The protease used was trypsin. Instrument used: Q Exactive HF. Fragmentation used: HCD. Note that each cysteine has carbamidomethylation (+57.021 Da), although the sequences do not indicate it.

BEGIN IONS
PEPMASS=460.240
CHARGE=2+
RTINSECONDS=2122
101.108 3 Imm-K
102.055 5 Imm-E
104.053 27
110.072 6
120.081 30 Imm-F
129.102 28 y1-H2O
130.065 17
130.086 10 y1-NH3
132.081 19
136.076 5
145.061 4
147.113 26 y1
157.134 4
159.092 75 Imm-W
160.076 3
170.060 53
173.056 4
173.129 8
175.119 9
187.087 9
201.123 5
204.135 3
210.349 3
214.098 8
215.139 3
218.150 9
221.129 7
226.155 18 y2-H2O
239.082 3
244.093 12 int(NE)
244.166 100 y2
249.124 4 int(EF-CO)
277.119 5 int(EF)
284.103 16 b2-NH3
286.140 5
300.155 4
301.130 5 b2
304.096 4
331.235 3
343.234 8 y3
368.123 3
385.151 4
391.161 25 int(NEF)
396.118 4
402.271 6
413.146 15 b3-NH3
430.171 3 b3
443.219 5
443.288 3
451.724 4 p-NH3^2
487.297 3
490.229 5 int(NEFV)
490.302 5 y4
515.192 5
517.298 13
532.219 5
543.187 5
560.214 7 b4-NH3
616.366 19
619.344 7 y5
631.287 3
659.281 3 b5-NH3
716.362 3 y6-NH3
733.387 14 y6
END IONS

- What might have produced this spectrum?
  WNEFVPK [99%]

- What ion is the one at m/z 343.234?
  The ion at m/z 343.234 is y3, corresponding to the last 3 residues (VPK), charge 1+.

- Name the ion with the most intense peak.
  m/z 244.166 is y2: the last 2 residues (PK), charge 1+.

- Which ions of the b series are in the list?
  b2 and b3.

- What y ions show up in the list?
  y1, y2, y3, y4, y5 and y6.